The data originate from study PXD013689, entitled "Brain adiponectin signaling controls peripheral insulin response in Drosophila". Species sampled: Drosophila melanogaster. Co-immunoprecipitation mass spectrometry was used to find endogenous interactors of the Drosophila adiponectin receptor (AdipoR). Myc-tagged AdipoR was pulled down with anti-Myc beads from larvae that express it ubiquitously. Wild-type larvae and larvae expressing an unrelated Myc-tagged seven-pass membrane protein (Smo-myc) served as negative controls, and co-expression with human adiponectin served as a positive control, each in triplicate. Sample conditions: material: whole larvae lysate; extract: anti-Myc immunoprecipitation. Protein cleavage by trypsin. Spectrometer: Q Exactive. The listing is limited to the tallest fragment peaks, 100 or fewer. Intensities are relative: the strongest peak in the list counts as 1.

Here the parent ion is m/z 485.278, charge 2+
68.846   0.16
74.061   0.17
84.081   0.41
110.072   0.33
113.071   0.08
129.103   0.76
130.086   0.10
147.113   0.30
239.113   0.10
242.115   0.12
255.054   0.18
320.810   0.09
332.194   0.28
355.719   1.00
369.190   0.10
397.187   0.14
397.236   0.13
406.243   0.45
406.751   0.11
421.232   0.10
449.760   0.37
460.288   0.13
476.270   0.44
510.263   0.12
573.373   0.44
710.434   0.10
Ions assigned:
- immonium T, 74.061
- immonium K-NH3, 84.081
- immonium H, 110.072
- y1-H2O, 129.103
- y1-NH3, 130.086
- y1, 147.113
- internal-TH, 239.113
- b3-H2O, 242.115
- y4, 332.194
- y7 2+, 355.719
- a4, 369.190
- b4, 397.187
- y8-H2O 2+, 397.236
- y8 2+, 406.243
- y9 2+, 449.760
- y5, 460.288
- prec-H2O 2+, 476.270
- b5, 510.263
- y6, 573.373
- y7, 710.434
Putative IDs:
  ASTHLKGGAK, confident, 99%
Mods: none; Monoisotopic mass: 968.5403 Da; Bonds covered: 7 of 9; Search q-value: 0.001; Residues the ladder does not order: G7-A9